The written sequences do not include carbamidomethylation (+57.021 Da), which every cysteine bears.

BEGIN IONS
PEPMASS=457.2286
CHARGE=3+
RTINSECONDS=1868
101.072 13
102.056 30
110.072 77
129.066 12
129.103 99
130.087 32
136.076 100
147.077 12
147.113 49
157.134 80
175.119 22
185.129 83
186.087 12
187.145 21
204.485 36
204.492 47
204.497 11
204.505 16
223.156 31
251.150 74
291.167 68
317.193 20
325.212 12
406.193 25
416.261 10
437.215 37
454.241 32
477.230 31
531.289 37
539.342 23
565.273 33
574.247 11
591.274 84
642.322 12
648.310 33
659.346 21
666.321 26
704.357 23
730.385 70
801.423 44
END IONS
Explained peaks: 147.113: y1, 291.167: y3, 406.193: y4, 477.230: y5, 591.274: y6, 704.357: y7, 251.150: b2, 437.215: b4, 565.273: b5, 666.321: b6, 129.103: y1-H2O, 130.087: y1-NH3, 574.247: y6-NH3, 648.310: b6-H2O, 223.156: a2, 186.087: int. NA, 101.072: immonium Q, 102.056: immonium E, 110.072: immonium H
Best hit: HLGEQTLNADGSK
ID confidence: 0.99
Next best: none close
Mods: none; Precursor error: +0.4 ppm; Share of listed intensity explained: 52%; Bonds covered: 9 of 12; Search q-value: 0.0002; Precursor neutral mass: 1368.664 Da; Residues the ladder does not order: H1-L2, G3-E4, G11-S12

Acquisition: enzyme=trypsin. MS instrument: Q Exactive.